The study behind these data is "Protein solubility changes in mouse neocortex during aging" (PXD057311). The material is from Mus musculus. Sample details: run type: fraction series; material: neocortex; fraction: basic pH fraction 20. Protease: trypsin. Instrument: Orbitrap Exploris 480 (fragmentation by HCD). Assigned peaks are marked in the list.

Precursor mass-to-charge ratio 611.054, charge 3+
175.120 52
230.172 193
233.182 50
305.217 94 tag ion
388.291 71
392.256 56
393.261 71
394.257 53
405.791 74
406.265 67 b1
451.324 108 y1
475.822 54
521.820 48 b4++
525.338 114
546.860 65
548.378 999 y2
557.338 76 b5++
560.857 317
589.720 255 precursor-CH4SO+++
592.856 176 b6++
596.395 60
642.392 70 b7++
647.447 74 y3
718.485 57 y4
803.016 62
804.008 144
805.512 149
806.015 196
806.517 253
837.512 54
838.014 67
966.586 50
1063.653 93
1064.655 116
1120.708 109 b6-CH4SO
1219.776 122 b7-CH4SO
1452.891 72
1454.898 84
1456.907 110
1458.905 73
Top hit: (tmtpro)-TK(tmtpro)GM(ox)AAVPK(tmtpro) - very high
Modified residues: a TMTpro tag on the N-terminus, a TMTpro tag on K2, oxidation on M4 and a TMTpro tag on K9
Theoretical neutral mass: 1830.1219 Da
Intensity explained: 45%
Cleavages seen: 6 of 8
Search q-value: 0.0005
Protein match: Glutamate decarboxylase 1 (Gad1, P48318)